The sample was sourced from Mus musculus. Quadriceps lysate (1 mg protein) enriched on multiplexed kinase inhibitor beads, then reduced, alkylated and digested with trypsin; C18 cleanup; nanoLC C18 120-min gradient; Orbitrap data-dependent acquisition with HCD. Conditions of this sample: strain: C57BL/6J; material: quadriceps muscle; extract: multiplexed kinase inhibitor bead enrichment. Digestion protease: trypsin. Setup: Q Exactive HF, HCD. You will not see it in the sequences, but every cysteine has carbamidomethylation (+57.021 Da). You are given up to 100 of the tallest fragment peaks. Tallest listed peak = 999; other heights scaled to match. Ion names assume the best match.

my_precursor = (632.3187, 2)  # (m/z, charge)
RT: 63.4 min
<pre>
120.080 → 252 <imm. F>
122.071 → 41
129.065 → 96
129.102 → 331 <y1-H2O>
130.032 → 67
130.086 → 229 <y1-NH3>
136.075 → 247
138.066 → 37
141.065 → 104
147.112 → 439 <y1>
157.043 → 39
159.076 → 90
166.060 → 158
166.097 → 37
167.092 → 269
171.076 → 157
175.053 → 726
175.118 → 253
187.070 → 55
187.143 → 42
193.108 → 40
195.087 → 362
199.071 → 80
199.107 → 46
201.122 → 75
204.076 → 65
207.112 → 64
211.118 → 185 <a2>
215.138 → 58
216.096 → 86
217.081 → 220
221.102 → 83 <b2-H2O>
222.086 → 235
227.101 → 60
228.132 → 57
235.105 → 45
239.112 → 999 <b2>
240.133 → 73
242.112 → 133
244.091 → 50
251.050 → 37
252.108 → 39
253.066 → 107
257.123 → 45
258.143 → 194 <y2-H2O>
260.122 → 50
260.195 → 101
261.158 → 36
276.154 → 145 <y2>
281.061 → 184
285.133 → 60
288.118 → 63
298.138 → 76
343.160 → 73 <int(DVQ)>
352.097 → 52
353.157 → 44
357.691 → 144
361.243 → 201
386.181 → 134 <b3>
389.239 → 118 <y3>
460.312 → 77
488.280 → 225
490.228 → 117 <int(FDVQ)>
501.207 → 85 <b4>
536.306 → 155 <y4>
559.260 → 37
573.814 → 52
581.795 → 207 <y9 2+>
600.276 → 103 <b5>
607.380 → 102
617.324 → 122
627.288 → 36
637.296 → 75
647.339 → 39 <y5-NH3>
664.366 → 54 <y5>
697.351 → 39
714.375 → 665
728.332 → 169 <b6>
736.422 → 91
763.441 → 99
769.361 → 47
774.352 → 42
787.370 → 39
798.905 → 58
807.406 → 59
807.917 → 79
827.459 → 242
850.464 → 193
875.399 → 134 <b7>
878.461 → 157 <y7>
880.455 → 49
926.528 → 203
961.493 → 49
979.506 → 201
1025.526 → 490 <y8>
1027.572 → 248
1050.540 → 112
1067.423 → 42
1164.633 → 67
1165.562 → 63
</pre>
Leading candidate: THFDVQFLEK
ID confidence: 0.99
Formula: C59H86N14O17
Calculated monoisotopic mass: 1262.6295 Da
Precursor error: -5.3 ppm
Share of listed intensity explained: 36%
Protein's organism: Mus musculus
Cleavage: one end was not made by the enzyme
Stretches of unproven order: none